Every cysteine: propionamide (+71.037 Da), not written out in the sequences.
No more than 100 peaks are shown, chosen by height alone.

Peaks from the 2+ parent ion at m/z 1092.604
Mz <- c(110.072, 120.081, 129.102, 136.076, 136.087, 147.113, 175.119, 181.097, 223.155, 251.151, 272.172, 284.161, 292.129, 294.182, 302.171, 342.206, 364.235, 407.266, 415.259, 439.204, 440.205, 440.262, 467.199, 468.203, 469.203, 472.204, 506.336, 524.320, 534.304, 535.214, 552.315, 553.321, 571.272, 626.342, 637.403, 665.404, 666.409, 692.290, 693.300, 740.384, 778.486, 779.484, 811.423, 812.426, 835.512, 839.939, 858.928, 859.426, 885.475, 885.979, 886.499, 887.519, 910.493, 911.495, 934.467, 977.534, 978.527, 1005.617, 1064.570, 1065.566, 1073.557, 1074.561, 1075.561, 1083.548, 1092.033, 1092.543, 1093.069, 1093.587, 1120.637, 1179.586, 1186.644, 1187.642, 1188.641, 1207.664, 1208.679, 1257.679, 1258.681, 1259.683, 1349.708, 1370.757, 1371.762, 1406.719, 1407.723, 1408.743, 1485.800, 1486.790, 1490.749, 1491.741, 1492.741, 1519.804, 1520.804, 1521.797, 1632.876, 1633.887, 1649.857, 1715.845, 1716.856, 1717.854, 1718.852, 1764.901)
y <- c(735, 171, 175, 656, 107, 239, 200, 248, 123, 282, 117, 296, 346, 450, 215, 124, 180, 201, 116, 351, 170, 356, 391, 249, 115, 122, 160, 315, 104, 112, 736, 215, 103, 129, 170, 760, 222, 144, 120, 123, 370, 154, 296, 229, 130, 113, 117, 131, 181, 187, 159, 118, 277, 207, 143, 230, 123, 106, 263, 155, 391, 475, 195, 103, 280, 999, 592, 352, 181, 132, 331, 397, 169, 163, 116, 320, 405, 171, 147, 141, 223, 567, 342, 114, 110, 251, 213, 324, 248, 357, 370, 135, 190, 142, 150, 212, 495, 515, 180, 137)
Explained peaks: 147.11 y1 | 294.18 y2 | 407.27 y3 | 506.34 y4 | 977.53 y9 | 1064.57 y10 | 1179.59 y11 | 1349.71 y13 | 1406.72 y14 | 1519.80 y15 | 1632.88 y16 | 885.48 y17(2+) | 302.17 b3 | 415.26 b4 | 552.32 b5 | 665.40 b6 | 778.49 b7 | 835.51 b8 | 1005.62 b10 | 1120.64 b11 | 1207.66 b12 | 839.94 b17(2+) | 129.10 y1-18 | 284.16 b3-18 | 534.30 b5-18 | 524.32 a5 | 637.40 a6 | 364.24 int(LLH) | 472.20 int(PTSGE) | 571.27 int(PTSGEV) | 110.07 Imm-H | 120.08 Imm-F | 553.32 b5 iso1 | 666.41 b6 iso1 | 779.48 b7 iso1 | 885.98 y17(2+) iso1 | 1065.57 y10 iso1 | 1407.72 y14 iso1 | 1520.80 y15 iso1 | 1521.80 y15 iso2 | 1633.89 y16 iso1
Peptide: STLLHLLGGLDSPTSGEVIFK (99%)
Chemical formula: C99H162N24O31 | Calculated mass: 2183.1838 Da | Share of listed intensity explained: 41% | Bond coverage: 13 of 20 | Measured neutral mass: 2183.193 Da

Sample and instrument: Proteins were digested with trypsin. Instrument of acquisition: Q Exactive.